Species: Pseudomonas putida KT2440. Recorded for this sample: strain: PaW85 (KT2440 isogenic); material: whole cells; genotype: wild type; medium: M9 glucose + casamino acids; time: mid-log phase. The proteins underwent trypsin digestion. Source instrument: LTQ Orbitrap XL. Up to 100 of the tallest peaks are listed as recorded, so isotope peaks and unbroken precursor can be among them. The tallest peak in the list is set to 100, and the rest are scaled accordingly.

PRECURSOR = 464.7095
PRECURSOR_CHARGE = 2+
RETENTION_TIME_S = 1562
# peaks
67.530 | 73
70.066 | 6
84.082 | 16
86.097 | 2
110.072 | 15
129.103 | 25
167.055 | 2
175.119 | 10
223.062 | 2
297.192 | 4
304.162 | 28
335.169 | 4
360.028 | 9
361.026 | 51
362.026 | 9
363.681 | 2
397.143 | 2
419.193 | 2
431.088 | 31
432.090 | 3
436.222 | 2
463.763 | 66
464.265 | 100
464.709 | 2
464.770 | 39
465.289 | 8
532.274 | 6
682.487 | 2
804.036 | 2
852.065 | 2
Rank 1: SDGHIDER (0.99)
Modifications: none
Precursor mass error: -0.2 ppm
Share of listed intensity explained: 13%
Backbone bonds with an ion: 6 of 7
Order taken from the database: S1-D2
Fragment annotation: immonium L/I 86.097, immonium H 110.072, y1 175.119, y2 304.162, y5++ 335.169, y6++ 363.681, b4 397.143, y3 419.193, p++ 464.709, y4 532.274